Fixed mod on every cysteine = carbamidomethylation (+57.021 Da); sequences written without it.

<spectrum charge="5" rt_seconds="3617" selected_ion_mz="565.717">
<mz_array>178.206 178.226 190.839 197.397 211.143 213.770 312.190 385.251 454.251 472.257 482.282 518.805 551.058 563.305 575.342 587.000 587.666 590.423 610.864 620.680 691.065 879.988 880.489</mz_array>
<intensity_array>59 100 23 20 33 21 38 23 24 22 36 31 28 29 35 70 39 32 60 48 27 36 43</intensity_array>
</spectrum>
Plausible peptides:
1. LKEQGQAPITPQQGQALAK[GG]QIHAVR: strong
Explained intensity: 45% | Source protein: Rho-related GTP-binding protein RhoG (RHOG, P84095) | Protein positions: 129-153 | Species: Homo sapiens
Identified fragments:
  312.19 internal PIT
  482.28 y4
  518.81 y8^2
  575.34 y9^2
  587.00 y15^3
  610.86 y10^2
  620.68 y16^3
  879.99 y15^2
  880.49 y15^2 isotope

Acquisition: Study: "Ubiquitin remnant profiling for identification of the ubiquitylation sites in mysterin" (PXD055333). The sample is from Homo sapiens. Recorded for this sample: strain: HEK293T; material: cells; extract: K-ε-GG ubiquitin remnant peptide enrichment. Proteins were subjected to digestion with trypsin. Instrument = Orbitrap Fusion Lumos; fragmentation = HCD.